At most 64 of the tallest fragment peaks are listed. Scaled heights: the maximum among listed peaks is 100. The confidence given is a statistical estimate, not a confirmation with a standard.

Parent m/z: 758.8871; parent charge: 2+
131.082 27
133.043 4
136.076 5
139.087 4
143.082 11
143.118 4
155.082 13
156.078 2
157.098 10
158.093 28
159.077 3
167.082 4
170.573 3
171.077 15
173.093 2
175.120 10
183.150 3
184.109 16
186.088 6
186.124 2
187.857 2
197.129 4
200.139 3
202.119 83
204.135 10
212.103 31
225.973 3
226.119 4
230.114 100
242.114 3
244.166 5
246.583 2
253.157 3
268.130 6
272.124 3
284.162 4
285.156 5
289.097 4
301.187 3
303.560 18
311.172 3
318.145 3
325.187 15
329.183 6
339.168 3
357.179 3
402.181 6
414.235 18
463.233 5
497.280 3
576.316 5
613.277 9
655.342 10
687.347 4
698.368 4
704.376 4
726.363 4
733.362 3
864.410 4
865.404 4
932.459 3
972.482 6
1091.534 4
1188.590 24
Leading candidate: [Carbamidomethyl]-TAVPNLC[Carbamidomethyl]QLC[Carbamidomethyl]VGK
Conf.: strong, 90%
PTMs: carbamidomethylation on the N-terminus, carbamidomethylation on C7 and carbamidomethylation on C10 | Elemental formula: C63H109N19O20S2 | Precursor error: +3.9 ppm | Explained intensity: 60% | Observed mass: 1515.760 Da
Fragment matches: {"a(1)": 131.08, "Imm-C(cam)": 133.04, "internal VG": 157.10, "b(1)": 159.08, "y(2)-H2O": 186.12, "internal VP": 197.13, "a(2)": 202.12, "y(2)": 204.14, "b(2)-H2O": 212.10, "b(2)": 230.11, "internal C[Carbamidomethyl]Q": 289.10, "a(3)": 301.19, "b(3)-H2O": 311.17, "internal PNL": 325.19, "b(3)": 329.18, "internal LC[Carbamidomethyl]Q": 402.18, "y(4)": 463.23, "y(5)": 576.32, "internal PNLC[Carbamidomethyl]Q": 613.28, "y(6)-NH3": 687.35, "y(6)": 704.38, "internal PNLC[Carbamidomethyl]QL": 726.36, "y(7)": 864.41, "y(9)": 1091.53, "y(10)": 1188.59}

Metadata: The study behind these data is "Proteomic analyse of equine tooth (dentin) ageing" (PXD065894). Origin (species): Equus caballus. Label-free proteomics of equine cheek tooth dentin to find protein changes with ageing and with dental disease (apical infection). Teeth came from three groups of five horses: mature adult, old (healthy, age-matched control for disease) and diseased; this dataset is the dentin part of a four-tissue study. Experimental condition: material: dentin. The digest was prepared with trypsin. Instrument for these spectra: Q Exactive HF.